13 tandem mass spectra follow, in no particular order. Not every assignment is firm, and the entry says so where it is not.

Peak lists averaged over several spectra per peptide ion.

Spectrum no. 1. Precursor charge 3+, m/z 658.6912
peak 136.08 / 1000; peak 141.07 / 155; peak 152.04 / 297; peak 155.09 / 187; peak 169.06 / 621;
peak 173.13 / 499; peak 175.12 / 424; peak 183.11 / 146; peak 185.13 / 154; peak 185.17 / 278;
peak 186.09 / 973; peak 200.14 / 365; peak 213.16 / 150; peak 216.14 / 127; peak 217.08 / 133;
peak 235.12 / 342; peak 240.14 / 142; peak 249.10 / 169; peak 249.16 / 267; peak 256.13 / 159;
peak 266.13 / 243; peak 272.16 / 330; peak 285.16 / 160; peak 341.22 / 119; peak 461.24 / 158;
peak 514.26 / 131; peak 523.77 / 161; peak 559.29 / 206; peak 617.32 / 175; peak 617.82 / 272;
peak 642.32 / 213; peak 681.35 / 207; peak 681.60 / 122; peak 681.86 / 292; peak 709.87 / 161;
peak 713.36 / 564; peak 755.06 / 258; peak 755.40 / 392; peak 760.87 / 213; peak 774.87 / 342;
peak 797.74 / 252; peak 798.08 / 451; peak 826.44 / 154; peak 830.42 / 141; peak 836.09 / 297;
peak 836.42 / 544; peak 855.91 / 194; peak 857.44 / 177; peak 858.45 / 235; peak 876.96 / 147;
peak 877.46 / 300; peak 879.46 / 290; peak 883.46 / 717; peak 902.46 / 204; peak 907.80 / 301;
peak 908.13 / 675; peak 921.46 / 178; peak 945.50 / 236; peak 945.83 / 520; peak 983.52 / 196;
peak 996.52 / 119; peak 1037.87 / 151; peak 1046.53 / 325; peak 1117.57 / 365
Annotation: {"imm(Y)": 136.08, "b2-H2O": 141.07, "y1": 175.12, "b3-H2O": 240.14, "int. SIA": 272.16, "y4": 514.26, "y9++": 523.77, "y10++": 559.29, "y5": 642.32, "y6": 713.36, "y7": 826.44, "y8": 883.46, "y9": 1046.53, "y10": 1117.57}
ID: TGVASKLSIAYGIAQAMHR (90%)
Molecular formula: C86H144N26O25S; Matched intensity: 26%

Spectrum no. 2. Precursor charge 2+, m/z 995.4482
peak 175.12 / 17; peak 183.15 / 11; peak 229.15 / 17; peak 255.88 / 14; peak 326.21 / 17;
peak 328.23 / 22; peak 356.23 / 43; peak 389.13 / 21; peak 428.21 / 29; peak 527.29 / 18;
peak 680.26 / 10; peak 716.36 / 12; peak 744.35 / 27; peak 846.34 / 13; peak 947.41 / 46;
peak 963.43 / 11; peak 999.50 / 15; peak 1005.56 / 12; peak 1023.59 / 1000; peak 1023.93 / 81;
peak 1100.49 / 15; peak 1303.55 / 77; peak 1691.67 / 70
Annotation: {"a4": 328.23, "b4": 356.23, "y6": 680.26, "y9": 947.41, "b12": 1100.49, "y13": 1303.55}
ID: KAGVPC[+31.9898]VPGSDGPLGDDMDK (90%)
Molecular formula: C81H132N22O32S2; Matched intensity: 13%

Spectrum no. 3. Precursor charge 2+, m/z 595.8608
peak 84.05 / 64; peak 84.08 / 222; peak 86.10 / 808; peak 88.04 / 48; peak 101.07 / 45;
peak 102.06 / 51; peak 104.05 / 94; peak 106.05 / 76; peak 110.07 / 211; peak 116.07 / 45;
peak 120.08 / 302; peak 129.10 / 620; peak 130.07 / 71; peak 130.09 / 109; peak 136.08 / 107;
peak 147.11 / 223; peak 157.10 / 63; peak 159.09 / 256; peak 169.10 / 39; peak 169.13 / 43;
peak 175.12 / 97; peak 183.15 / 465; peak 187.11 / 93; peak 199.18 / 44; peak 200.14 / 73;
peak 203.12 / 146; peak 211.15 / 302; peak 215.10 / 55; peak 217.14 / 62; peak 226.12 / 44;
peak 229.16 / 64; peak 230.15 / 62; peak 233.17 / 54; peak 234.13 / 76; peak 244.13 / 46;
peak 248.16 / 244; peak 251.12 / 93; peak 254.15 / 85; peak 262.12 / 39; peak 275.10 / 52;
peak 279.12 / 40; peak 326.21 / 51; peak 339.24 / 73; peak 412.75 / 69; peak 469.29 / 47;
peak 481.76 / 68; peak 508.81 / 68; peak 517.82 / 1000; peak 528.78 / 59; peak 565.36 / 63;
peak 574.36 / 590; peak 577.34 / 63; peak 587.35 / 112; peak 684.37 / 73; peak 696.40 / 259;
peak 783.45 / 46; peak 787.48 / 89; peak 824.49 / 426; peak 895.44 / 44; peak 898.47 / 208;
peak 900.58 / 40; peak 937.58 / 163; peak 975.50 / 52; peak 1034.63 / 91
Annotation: {"imm(K-NH3)": 84.08, "imm(L/I)": 86.10, "imm(F)": 120.08, "a1": 129.10, "y1-NH3": 130.09, "y1": 147.11, "b1": 157.10, "int. PI-CO": 183.15, "int. PI": 211.15, "y2-H2O": 230.15, "y2": 248.16, "b2": 254.15, "a3": 339.24, "y7++": 412.75, "y8++": 469.29, "y9-H2O++": 508.81, "y9++": 517.82, "y5-H2O": 577.34, "precursor-NH3++": 587.35, "y6": 696.40, "y7": 824.49, "y8": 937.58, "y9": 1034.63}
ID: [+43.0058]-LPIKTTFVTK (99%)
Molecular formula: C56H95N13O15; Matched intensity: 62%

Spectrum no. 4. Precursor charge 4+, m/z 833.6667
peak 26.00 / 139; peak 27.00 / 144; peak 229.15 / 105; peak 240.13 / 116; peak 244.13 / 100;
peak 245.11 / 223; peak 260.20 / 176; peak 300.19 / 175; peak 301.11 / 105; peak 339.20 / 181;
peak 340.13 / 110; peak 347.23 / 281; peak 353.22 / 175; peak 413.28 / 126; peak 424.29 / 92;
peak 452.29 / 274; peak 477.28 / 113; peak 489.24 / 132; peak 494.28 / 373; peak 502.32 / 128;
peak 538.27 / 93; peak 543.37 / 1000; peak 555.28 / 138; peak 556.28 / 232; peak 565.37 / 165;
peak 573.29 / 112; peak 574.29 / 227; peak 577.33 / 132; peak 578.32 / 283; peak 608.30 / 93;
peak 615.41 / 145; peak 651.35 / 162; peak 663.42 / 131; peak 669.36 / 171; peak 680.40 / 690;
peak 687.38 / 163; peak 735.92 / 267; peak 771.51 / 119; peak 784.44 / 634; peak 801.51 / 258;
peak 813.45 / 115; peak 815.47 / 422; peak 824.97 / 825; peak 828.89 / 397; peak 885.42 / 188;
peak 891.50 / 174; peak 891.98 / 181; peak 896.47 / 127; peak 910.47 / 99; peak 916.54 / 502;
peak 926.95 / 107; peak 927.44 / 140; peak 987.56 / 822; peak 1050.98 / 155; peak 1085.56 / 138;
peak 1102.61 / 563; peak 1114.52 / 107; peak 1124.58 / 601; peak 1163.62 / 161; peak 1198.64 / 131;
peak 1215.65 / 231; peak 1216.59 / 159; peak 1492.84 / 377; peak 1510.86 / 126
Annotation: {"y2": 260.20, "b3": 300.19, "b4": 413.28, "y4": 502.32, "y5": 615.41, "b6": 663.42, "y7": 801.51, "y8": 916.54, "y9": 1102.61}
ID: SIVLLHPCCHNPTGADLTNDQWDSVIEILK (90%)
Molecular formula: C146H231N39O46S2; Matched intensity: 14%

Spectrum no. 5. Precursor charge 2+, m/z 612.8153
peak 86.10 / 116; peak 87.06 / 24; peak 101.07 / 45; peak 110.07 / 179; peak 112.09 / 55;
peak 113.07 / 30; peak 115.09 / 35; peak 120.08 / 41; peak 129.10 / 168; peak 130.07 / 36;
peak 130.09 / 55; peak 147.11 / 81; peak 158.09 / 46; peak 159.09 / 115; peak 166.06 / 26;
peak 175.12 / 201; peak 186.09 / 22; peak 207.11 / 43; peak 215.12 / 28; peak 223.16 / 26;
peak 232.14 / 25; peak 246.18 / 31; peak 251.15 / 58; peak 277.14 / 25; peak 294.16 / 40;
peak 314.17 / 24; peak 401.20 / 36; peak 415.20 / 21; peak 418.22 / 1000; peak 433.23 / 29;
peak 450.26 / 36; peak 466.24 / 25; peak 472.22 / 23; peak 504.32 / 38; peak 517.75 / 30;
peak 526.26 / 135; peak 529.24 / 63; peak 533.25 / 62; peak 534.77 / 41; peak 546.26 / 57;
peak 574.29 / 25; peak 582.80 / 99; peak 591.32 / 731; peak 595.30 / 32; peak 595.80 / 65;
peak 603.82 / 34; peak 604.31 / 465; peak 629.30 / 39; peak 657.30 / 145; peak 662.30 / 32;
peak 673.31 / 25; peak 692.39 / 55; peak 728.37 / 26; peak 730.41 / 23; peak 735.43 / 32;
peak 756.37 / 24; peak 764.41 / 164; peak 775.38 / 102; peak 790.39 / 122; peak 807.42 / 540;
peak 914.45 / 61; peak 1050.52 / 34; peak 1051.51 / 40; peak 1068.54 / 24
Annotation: {"imm(L/I)": 86.10, "imm(H)": 110.07, "imm(R-NH3)": 112.09, "a1": 129.10, "y1-NH3": 158.09, "imm(W)": 159.09, "y1": 175.12, "y2-NH3": 215.12, "y2": 232.14, "b2": 294.16, "y3-NH3": 401.20, "y3": 418.22, "b3-NH3": 433.23, "b3": 450.26, "y7++": 466.24, "y8-NH3++": 526.26, "y4": 533.25, "y8++": 534.77, "precursor-H2O++": 603.82, "precursor-NH3++": 604.31, "y5": 662.30, "b5": 692.39, "y6": 775.38, "b6-NH3": 790.39, "b6": 807.42, "y7-NH3": 914.45, "b8": 1050.52, "y8-NH3": 1051.51, "y8": 1068.54}
ID: [+43.0058]-IHRLEDWGR (99%)
Molecular formula: C53H81N19O15; Matched intensity: 63%

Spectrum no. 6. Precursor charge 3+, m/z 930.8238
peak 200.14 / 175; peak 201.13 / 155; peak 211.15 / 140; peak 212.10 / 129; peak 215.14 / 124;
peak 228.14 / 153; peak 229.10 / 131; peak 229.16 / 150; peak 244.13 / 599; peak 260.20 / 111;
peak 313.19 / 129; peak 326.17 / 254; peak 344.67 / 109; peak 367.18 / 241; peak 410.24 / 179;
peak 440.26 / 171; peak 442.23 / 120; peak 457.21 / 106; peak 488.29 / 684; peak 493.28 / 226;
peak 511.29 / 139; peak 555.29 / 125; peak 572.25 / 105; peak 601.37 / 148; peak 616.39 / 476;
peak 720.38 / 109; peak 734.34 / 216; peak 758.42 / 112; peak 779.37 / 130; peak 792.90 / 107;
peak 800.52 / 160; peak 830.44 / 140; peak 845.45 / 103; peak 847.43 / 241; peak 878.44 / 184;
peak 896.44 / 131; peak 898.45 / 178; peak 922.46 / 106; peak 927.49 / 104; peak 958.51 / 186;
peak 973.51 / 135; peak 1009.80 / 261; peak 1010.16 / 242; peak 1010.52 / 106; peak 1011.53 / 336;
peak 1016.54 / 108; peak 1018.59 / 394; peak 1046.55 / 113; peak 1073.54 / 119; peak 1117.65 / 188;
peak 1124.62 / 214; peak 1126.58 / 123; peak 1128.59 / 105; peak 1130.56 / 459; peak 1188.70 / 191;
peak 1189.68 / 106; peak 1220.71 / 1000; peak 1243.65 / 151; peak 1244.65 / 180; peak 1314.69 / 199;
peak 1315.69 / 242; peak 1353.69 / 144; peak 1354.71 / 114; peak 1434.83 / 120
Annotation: {"a2": 200.14, "b2": 228.14, "int. HLEI": 493.28, "y5": 616.39, "b14-H2O++": 792.90, "y7": 800.52, "b16-NH3++": 878.44, "b8": 898.45, "b9": 1011.53, "y9": 1018.59, "y10": 1117.65, "b10": 1124.62, "y11": 1188.70, "y22-H2O++": 1244.65, "b12": 1353.69, "b12 isotope": 1354.71}
ID: NLGFSHLEIINDF[+0.9840]TAVSMAIPMLKK (90%)
Molecular formula: C127H204N30O36S2; Matched intensity: 27%

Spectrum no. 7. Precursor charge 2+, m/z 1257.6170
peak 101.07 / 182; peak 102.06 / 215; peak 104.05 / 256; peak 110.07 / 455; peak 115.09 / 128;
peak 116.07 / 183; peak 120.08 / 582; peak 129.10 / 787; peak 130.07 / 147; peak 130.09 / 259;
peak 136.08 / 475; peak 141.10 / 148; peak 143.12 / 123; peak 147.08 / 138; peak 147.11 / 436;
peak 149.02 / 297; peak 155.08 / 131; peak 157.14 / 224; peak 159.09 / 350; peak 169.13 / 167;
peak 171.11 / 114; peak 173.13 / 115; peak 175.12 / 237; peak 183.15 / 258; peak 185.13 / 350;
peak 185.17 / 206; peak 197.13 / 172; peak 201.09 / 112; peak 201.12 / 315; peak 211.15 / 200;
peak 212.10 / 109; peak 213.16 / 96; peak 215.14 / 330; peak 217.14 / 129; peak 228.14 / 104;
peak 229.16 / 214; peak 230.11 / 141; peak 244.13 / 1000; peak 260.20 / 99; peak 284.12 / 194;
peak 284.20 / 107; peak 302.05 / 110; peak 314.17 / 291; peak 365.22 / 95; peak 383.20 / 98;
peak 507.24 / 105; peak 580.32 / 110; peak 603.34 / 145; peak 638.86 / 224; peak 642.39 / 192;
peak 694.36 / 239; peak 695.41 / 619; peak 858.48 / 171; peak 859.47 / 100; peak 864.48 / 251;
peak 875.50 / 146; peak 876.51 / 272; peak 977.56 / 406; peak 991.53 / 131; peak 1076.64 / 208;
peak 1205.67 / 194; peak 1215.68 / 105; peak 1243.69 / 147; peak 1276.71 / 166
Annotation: {"imm(E)": 102.06, "imm(M)": 104.05, "imm(H)": 110.07, "imm(F)": 120.08, "y1-H2O": 129.10, "y1-NH3": 130.09, "y1": 147.11, "imm(W)": 159.09, "y2": 260.20, "int. IAE": 314.17, "b6": 507.24, "y11++": 695.41, "y6": 864.48, "y7": 977.56, "y8": 1076.64, "y9": 1205.67, "y10": 1276.71}
ID: SGHPGAPM[+15.9949]GMADIAEVLWRDFLK (50%) / SGHPGAPMGM[+15.9949]ADIAEVLWRDFLK (40%)

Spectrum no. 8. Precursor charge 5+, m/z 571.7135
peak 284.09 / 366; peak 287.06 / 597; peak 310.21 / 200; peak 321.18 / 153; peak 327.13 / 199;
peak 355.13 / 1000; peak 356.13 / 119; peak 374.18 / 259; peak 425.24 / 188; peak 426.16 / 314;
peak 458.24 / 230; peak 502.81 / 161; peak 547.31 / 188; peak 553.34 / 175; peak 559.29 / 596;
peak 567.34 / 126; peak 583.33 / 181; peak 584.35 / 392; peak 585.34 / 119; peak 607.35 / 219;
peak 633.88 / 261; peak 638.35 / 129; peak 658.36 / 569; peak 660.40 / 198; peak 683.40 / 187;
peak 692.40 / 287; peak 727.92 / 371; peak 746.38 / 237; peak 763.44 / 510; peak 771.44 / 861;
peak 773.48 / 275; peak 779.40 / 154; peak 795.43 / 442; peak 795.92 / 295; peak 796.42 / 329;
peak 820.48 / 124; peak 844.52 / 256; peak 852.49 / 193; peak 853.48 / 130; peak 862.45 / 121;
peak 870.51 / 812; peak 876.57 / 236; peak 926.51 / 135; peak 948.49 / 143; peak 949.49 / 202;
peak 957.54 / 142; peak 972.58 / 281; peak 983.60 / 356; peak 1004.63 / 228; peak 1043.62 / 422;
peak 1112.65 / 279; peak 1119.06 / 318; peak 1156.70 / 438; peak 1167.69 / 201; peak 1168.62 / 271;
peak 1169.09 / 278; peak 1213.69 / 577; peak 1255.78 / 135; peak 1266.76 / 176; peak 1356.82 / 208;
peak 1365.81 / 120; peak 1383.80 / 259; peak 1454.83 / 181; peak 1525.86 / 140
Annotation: {"y3": 321.18, "y4": 458.24, "y5": 559.29, "y11++": 607.35, "y6": 658.36, "y13-H2O++": 683.40, "y13++": 692.40, "y14++": 727.92, "y15++": 763.44, "y7": 771.44, "y8-H2O": 852.49, "y8-NH3": 853.48, "y8": 870.51, "y9": 983.60, "y10": 1112.65, "y11": 1213.69, "y13": 1383.80, "y14": 1454.83, "y15": 1525.86}
ID: PLIQYVVNEC[+57.0215]IAAGITEIVLVTHSSK (90%)
Molecular formula: C128H212N32O39S; Matched intensity: 38%

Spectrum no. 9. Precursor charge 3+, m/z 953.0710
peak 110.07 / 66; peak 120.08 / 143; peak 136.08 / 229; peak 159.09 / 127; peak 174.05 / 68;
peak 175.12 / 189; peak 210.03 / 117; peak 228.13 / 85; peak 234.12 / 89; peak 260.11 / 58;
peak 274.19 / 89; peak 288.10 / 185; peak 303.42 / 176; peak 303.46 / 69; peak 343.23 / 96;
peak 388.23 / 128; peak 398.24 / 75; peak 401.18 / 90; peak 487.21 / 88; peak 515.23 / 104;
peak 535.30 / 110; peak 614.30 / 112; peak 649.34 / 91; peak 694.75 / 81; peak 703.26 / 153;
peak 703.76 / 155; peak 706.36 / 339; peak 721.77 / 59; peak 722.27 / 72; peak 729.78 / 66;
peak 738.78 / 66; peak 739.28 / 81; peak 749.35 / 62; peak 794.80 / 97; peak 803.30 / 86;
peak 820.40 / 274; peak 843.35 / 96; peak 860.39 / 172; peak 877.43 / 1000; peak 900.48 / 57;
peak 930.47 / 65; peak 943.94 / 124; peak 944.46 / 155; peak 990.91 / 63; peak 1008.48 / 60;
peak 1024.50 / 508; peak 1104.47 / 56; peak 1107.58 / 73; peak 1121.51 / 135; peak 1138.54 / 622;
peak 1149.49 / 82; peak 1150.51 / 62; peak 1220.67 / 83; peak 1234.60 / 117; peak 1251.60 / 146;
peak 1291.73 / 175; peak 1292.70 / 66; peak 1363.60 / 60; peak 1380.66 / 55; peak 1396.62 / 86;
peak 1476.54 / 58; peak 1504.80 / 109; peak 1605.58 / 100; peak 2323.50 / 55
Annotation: {"imm(H)": 110.07, "imm(F)": 120.08, "imm(Y)": 136.08, "imm(W)": 159.09, "y1": 175.12, "int. LN": 228.13, "y2": 274.19, "y3": 388.23, "b3": 487.21, "y4": 535.30, "y5": 649.34, "b11-H2O++": 694.75, "b11++": 703.76, "y6": 706.36, "b12++": 739.28, "b13-H2O++": 794.80, "y7": 820.40, "y8-NH3": 860.39, "y8": 877.43, "b16++": 990.91, "y9": 1024.50, "y10-NH3": 1121.51, "y10": 1138.54, "y11-NH3": 1234.60, "y11": 1251.60, "y12": 1380.66}
ID: YWHDGGQW[+31.9898]NDDAELNFGNGNFNVR (90%) / YW[+31.9898]HDGGQWNDDAELNFGNGNFNVR (10%)
Molecular formula: C125H165N37O42; Matched intensity: 60%

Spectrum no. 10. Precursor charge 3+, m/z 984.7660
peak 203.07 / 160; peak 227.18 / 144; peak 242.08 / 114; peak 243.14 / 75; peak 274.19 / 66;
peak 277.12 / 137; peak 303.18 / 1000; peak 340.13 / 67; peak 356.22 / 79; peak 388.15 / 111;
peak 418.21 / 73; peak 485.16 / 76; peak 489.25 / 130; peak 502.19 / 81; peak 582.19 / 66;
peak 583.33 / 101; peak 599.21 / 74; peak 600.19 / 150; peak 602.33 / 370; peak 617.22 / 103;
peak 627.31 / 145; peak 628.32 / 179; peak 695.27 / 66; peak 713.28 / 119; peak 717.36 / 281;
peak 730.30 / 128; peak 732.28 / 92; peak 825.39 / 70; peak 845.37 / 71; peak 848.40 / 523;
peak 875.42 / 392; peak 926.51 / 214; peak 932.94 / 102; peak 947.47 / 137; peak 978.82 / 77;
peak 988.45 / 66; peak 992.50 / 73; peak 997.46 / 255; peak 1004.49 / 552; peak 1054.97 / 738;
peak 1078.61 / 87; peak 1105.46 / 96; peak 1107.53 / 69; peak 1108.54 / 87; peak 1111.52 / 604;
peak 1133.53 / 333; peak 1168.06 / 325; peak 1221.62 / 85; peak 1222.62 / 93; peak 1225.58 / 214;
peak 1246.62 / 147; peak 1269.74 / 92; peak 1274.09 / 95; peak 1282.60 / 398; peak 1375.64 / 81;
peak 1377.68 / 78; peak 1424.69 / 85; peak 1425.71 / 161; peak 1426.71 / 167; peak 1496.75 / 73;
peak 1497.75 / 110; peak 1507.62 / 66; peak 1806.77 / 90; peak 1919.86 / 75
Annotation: {"b2": 203.07, "int. LI": 227.18, "b3-H2O": 242.08, "int. LE": 243.14, "y2": 303.18, "int. SGQ[+0.9840]N": 388.15, "y3": 418.21, "b5-H2O": 485.16, "y4": 489.25, "b6-H2O": 600.19, "y5": 602.33, "b7-H2O": 713.28, "y6": 717.36, "y7": 848.40, "y15++": 875.42, "y16++": 932.94, "y8": 947.47, "y17-H2O++": 988.45, "y17++": 997.46, "y9": 1004.49, "y18++": 1054.97, "y19++": 1111.52, "y10": 1133.53, "y20++": 1168.06, "y21++": 1225.58, "y11": 1246.62, "y22-NH3++": 1274.09, "y22++": 1282.60, "y24++": 1375.64}
ID: DSGQ[+0.9840]NDLIDEDTRDMLEGVMDIADQR (80%) / DSGQN[+0.9840]DLIDEDTRDMLEGVMDIADQR (20%)

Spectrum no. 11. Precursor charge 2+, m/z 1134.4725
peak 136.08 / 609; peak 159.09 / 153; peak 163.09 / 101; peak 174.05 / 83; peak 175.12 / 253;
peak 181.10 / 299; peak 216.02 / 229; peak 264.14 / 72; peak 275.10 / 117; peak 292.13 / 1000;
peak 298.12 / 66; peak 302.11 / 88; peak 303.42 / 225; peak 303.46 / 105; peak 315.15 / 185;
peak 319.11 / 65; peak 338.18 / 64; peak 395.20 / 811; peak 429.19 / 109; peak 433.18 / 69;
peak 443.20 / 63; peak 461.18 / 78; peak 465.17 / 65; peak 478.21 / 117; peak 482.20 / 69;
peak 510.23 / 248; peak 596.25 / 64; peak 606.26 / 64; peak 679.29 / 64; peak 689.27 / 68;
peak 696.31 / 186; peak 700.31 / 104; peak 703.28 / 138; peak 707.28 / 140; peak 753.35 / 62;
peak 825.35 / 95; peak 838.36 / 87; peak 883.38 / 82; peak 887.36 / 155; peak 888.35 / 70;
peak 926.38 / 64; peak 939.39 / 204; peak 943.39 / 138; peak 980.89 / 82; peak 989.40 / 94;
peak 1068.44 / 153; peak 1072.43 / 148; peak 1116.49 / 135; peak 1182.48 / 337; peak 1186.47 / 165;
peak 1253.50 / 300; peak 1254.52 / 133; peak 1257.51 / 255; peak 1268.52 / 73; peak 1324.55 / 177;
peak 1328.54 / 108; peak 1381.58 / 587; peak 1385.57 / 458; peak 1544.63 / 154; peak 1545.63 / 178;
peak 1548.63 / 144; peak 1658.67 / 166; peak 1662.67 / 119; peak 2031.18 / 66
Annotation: {"imm(Y)": 136.08, "imm(W)": 159.09, "y1": 175.12, "a2": 264.14, "b2-NH3": 275.10, "b2": 292.13, "int. WD": 302.11, "y2": 338.18, "y3": 395.20, "int. W[+3.9949]QN": 433.18, "b3-NH3": 465.17, "b3": 482.20, "y4": 510.23, "int. W[+3.9949]QNY": 596.25, "y5-NH3": 679.29, "y5": 696.31, "b5-NH3": 707.28, "y6": 825.35, "b6": 887.36, "b6 isotope": 888.35, "b7-H2O": 926.38, "y7": 939.39, "y8": 1068.44, "y9": 1182.48, "y10": 1253.50, "y10 isotope": 1254.52, "y11": 1324.55, "y12": 1381.58, "y13": 1544.63, "y13 isotope": 1545.63, "y14": 1658.67}
ID: YQW[+3.9949]QNYGAANENEWDGYR (90%) / YQWQNYGAANENEW[+3.9949]DGYR (10%)
Molecular formula: C100H130N28O34; Matched intensity: 61%

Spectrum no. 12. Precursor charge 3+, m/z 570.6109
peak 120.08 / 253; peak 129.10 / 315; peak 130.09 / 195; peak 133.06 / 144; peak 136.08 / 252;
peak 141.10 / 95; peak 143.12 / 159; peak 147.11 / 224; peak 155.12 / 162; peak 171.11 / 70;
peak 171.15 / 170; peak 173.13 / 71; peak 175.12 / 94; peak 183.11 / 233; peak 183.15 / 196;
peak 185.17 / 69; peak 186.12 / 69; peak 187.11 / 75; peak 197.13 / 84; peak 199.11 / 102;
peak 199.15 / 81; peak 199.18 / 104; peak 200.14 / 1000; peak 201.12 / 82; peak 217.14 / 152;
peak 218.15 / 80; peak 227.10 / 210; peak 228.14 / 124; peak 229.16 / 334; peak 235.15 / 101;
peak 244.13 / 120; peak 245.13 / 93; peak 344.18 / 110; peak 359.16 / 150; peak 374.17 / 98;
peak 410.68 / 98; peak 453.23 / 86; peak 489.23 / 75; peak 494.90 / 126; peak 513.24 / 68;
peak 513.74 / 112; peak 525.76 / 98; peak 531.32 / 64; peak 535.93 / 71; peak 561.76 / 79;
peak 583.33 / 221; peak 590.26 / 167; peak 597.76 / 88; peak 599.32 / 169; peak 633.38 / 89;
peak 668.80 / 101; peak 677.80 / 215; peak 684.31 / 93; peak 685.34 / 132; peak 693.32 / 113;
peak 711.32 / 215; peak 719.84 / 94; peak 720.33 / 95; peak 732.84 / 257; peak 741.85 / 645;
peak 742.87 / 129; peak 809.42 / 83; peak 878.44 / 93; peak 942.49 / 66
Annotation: {"y1-H2O": 129.10, "y1-NH3": 130.09, "y1": 147.11, "a2": 200.14, "y2-NH3": 201.12, "y2": 218.15, "b2": 228.14, "int. IET": 344.18, "y13+++": 494.90, "y9-NH3++": 513.24, "y5": 531.32, "y6": 684.31, "y12++": 693.32, "y13-H2O++": 732.84, "y13++": 741.85}
ID: NLPIETNIMDLEAAK plus a potassium ion in place of a proton (+37.956 Da), site not determined (90%)

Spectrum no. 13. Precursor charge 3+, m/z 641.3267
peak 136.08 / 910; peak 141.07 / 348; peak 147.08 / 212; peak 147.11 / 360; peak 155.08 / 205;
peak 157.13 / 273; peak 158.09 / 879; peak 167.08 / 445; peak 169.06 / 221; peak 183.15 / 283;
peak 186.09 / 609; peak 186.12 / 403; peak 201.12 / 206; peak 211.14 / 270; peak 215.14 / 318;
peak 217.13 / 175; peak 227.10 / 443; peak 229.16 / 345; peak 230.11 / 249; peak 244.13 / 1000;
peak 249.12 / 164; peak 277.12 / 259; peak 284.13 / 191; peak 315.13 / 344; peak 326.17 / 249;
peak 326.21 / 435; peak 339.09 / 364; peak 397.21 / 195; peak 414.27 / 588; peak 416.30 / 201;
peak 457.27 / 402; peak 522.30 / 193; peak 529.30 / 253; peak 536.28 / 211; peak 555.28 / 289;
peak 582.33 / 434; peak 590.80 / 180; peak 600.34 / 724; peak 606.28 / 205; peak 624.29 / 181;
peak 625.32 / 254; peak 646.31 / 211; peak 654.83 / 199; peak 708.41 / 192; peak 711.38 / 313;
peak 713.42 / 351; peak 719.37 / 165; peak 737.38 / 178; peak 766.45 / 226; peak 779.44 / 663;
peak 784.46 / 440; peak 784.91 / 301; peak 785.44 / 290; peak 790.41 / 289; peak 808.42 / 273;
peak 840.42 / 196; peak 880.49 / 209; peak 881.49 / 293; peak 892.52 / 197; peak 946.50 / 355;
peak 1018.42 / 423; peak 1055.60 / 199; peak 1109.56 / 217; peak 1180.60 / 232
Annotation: {"imm(Y)": 136.08, "y1": 147.11, "a2": 158.09, "b2-NH3": 169.06, "b2": 186.09, "b3": 315.13, "y4": 414.27, "y5": 529.30, "y6-H2O": 582.33, "y6": 600.34, "y7": 713.42, "y8-H2O": 766.45, "y8": 784.46}
ID: NAEFLQAY[+44.9851]GVAIADGPLK (90%)
Molecular formula: C86H132N22O28; Matched intensity: 30%

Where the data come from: Taxon: Escherichia coli. Fragmentation was done with HCD.